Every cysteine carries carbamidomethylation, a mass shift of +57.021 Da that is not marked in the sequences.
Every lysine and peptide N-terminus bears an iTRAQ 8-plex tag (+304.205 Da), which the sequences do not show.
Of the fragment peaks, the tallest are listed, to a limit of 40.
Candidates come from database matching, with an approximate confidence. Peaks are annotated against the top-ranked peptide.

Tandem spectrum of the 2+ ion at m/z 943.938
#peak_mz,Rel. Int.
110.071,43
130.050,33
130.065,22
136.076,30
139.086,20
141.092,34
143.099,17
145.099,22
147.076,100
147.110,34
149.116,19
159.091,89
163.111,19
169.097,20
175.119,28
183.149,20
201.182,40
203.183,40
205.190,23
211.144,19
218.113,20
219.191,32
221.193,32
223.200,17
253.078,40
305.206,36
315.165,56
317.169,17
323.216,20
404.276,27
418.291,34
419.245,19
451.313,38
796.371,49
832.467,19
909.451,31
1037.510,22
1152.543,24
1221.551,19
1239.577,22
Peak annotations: 130.050 -> y1-NH3, 147.076 -> y1, 159.091 -> imm. W, 315.165 -> y3-H2O, 419.245 -> b1, 796.371 -> b4, 909.451 -> b5, 1037.510 -> b6, 1152.543 -> b7, 1221.551 -> b8-H2O, 1239.577 -> b8
Proposed sequence: NFDDIQDSWESVQ (99%)
PTMs: only the fixed ones; Theoretical neutral mass: 1885.8637 Da; Cleavages seen: 7 of 12; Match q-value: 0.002; Source protein: Alpha-galactosidase (C7M84_017177, A0A423SKV4); Precursor neutral mass: 1885.861 Da; Order not shown by the fragments: F2-D4, W9-V12

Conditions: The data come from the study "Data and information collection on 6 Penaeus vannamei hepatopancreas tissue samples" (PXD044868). The sample was prepared from Penaeus vannamei. Proteins were subjected to digestion with trypsin. Instrument: Q Exactive HF.